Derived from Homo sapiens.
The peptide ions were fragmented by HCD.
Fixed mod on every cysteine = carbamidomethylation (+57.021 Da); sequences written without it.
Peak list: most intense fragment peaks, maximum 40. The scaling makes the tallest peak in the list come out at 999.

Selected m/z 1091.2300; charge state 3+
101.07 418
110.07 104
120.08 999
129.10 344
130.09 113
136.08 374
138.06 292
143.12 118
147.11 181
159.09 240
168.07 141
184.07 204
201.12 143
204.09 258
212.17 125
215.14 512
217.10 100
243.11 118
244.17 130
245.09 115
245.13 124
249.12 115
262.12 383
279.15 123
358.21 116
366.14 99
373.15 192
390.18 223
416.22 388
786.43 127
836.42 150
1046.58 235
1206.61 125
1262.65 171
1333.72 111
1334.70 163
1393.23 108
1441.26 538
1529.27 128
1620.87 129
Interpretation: FNQPFIIMIFDHFTWSSLFLARVMNPV isolated at M+1, 90%
Mods: none; Matched intensity: 58%; Cleavages seen: 8 of 26; Measured neutral mass: 3270.668 Da (M+1 peak); Residues whose order the peaks leave open: F1-N2, P4-I6, I7-F13, T14-W15, S16-L18, F19-L20, A21-N25, P26-V27
Assigned peaks: immonium Q = 101.07, immonium H = 110.07, immonium F = 120.08, immonium W = 159.09, SL internal = 201.12, y2 = 215.14, NQ internal = 243.11, b2-NH3 = 245.09, PF internal = 245.13, FT internal = 249.12, b2 = 262.12, PFI internal = 358.21, b3-NH3 = 373.15, b3 = 390.18, y7 = 786.43, y9 = 1046.58, y21++ = 1262.65, y12 = 1333.72, y24++ = 1441.26, y14 = 1620.87